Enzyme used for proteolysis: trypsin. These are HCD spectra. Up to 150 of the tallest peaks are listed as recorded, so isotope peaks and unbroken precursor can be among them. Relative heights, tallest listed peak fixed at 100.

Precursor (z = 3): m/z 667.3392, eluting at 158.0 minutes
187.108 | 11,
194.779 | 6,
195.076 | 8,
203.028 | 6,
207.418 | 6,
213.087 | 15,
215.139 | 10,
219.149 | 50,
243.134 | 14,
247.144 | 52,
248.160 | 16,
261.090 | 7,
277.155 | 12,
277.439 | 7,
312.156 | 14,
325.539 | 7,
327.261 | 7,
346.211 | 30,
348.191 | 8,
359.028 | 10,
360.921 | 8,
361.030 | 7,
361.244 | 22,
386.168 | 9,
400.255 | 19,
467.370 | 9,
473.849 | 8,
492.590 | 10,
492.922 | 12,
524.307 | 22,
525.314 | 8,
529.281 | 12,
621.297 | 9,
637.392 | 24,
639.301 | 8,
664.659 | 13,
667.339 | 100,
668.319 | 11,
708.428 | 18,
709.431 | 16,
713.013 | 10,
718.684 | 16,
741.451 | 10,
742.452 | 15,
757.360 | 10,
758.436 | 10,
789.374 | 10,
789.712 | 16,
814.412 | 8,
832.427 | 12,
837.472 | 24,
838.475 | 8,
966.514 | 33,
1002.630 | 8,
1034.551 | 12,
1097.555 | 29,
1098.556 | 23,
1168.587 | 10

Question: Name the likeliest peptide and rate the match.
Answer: {"VFVVGGGDTAMEEALYLTK": 0.99}

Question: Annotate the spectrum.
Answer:
m/z 215.139: internal LT
m/z 219.149: a2
m/z 247.144: b2
m/z 248.160: y2
m/z 261.090: internal ME
m/z 277.155: internal LY
m/z 346.211: b3
m/z 348.191: internal ALY
m/z 361.244: y3
m/z 524.307: y4
m/z 525.314: y4 isotope
m/z 637.392: y5
m/z 667.339: p+++
m/z 708.428: y6
m/z 709.431: y6 isotope
m/z 814.412: b9-H2O
m/z 832.427: b9
m/z 837.472: y7
m/z 838.475: y7 isotope
m/z 966.514: y8
m/z 1097.555: y9
m/z 1098.556: y9 isotope
m/z 1168.587: y10

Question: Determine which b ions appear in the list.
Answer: b2, b3 and b9.

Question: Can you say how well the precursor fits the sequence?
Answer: That is an error of -0.7 ppm, since the calculated m/z is 667.3397.

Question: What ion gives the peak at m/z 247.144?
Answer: The peak at m/z 247.144 is b2: the first 2 residues (VF), charge 1+.